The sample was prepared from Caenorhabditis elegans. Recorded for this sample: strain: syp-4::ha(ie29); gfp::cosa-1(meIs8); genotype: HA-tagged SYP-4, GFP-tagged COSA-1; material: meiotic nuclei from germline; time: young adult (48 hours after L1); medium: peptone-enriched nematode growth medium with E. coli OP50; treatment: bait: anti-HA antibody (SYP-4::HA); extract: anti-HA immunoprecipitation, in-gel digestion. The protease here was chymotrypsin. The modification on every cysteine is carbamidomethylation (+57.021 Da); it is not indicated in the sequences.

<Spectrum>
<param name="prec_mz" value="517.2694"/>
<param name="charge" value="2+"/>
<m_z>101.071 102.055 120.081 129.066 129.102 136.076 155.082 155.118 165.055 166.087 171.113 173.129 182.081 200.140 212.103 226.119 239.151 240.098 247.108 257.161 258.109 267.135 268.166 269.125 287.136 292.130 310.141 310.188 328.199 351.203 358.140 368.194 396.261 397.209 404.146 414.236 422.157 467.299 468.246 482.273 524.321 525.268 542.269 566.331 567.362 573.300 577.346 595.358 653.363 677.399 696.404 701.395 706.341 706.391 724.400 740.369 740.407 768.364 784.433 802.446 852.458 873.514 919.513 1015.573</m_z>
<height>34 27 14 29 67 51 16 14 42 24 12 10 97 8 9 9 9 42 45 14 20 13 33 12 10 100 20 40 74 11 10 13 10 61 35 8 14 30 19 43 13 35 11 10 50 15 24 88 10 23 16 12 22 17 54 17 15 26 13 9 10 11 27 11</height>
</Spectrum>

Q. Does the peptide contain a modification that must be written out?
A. Negative.

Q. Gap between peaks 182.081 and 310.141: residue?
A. With a residue mass of 128.059, glutamine (Q) matches the gap of 128.060.

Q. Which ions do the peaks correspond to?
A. 101.071 a2, 102.055 immonium E, 129.066 b2, 136.076 immonium Y, 182.081 y1, 226.119 int. APG, 239.151 b3-18, 257.161 b3, 268.166 int. PGL, 292.130 y2-18, 310.141 y2, 310.188 b4-18, 328.199 b4, 397.209 int. PGLE, 422.157 y3-17, 482.273 b6, 525.268 int. PGLEQ, 567.362 a7, 577.346 b7-18, 595.358 b7, 696.404 a8, 706.341 y6, 706.391 b8-18, 724.400 b8, 852.458 b9

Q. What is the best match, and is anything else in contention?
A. GAKAPGLEQY
How sure: 99%

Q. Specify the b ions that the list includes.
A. b2, b3, b4, b6, b7, b8 and b9.

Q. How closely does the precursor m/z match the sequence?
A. That is an error of +0.2 ppm, since the calculated m/z is 517.2693.

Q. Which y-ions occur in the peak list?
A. y1, y2 and y6.

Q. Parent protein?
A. T-complex protein 1 subunit theta (cct-8, Q9N358), residues 427 to 436.